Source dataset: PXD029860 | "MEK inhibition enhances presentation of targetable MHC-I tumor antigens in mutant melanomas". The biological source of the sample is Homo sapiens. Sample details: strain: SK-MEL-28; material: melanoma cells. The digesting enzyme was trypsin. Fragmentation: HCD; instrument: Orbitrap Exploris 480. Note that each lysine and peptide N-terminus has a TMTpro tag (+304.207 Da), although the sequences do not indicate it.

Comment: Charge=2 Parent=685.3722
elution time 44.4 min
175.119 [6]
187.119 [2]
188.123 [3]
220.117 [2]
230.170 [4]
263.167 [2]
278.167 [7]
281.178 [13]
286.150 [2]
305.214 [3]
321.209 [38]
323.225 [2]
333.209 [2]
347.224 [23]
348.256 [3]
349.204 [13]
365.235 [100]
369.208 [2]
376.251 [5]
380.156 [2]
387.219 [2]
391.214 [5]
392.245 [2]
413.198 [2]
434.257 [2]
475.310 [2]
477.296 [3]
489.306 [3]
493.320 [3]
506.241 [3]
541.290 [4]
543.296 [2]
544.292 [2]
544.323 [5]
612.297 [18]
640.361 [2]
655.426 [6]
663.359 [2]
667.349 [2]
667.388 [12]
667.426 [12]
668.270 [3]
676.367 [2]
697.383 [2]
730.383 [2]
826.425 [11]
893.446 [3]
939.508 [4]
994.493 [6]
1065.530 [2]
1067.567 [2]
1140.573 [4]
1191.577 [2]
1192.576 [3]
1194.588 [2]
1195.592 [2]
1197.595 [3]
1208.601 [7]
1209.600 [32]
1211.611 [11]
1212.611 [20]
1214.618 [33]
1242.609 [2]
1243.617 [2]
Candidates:
- ATYGELQQR | 90%
Elemental formula: C53[13C]7H97N15[15N]2O19
Theoretical neutral mass: 1368.7322 Da
Precursor error: -1.7 ppm
Share of listed intensity explained: 13%
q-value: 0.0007
From protein: Plectin (PLEC, Q15149)
Residues: 3327-3335
Termini: one end was not made by the enzyme
Labelled peaks: 175.119 -> y1 | 286.150 -> y2-NH3 | 305.214 -> tag ion | 348.256 -> a1 | 376.251 -> b1 | 477.296 -> b2 | 544.323 -> y4 | 640.361 -> b3 | 676.367 -> p-H2O(2+) | 697.383 -> b4 | 730.383 -> y6 | 826.425 -> b5 | 893.446 -> y7 | 939.508 -> b6 | 994.493 -> y8 | 1067.567 -> b7